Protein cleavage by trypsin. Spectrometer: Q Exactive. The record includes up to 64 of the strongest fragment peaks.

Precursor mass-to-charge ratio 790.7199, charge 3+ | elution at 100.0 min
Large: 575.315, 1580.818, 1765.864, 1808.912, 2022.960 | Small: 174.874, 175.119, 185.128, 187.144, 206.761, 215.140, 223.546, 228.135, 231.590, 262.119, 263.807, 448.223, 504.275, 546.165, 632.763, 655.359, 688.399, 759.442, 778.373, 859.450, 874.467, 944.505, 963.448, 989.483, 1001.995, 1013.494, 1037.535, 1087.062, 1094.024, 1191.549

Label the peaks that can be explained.
175.12 → y1
504.28 → y4
575.32 → y5
688.40 → y6
759.44 → y7
874.47 → y8
989.48 → y9
1191.55 → y11
778.37 → y14++
1765.86 → y16
963.45 → y17++
2022.96 → y18
185.13 → b2
228.14 → int NI

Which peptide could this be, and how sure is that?
ALYPC(+57.02)PLHNISDDDAIASIER
Reliability: confident

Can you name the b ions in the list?
b2.

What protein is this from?
5-aminovalerate transaminase (gabT, A0A0F6B5J3, Salmonella typhimurium), residues 169 to 189; number of other genes with the same peptide: 10.

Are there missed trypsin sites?
No, none.

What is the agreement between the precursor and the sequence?
The theoretical m/z is 790.7180, which gives an error of +2.4 ppm.